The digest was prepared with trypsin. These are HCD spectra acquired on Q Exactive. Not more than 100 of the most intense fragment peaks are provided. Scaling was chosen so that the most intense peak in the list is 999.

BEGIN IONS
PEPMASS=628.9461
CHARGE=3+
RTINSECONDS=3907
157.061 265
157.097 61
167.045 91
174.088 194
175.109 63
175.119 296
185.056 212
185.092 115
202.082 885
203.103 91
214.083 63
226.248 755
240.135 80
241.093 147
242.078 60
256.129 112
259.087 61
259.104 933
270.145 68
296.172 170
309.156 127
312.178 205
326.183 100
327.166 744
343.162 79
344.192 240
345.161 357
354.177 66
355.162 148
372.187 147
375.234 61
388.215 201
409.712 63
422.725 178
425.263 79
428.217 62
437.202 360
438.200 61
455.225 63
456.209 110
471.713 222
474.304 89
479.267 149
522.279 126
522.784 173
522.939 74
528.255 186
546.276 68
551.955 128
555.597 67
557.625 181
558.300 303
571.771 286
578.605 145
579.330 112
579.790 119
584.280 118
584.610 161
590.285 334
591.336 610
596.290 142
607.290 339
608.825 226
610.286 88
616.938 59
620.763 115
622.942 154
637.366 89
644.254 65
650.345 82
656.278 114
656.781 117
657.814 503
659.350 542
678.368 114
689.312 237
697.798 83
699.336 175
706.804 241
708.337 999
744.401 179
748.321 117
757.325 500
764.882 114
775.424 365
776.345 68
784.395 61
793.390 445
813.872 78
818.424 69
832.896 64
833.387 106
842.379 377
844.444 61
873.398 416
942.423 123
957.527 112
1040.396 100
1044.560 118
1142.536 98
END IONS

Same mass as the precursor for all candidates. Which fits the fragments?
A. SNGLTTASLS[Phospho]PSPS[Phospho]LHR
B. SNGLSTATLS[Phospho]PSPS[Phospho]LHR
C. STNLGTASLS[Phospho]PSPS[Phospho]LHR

Final answer: A, SNGLTTASLS[Phospho]PSPS[Phospho]LHR.

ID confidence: very strong
Marked peaks:
y13-H3PO4 2+	708.34
b3	259.10
b2	202.08
y5-H3PO4	591.34
y12-H3PO4 2+	657.81
y13 2+	757.33
y15-H3PO4 2+	793.39
y7	873.40
y15 2+	842.38
y7-H3PO4	775.42
y7 2+	437.20
y5 2+	345.16
y11-H3PO4 2+	607.29
y1	175.12
y10-H3PO4 2+	571.77
y12 2+	706.80
a4	344.19
y5	689.31
y8-H3PO4 2+	471.71
b2-NH3	185.06
y2	312.18
y7-H3PO4 2+	388.22
a2	174.09
y9-H3PO4 2+	528.26
y5-H3PO4 2+	296.17
parent-H2O 3+	622.94
b4-NH3	355.16
b4	372.19
b3-H2O	241.09
parent-H3PO4 3+	596.29
y8-H3PO4	942.42
y13-H2O 2+	748.32
y11 2+ iso1	656.78
y10 2+	620.76
int(PS)	185.09
y6-H3PO4	678.37
y14-H3PO4 2+	764.88
y11 2+	656.28
b5-NH3	456.21
y8	1040.40
y10-H3PO4	1142.54
int(TT)	203.10
y12-H2O 2+	697.80
y3	425.26
y14 2+	813.87
y6	776.35
b4-H2O	354.18
b5-H2O	455.23
int(TT-CO)	175.11
int(PS-CO)	157.10
b3-NH3	242.08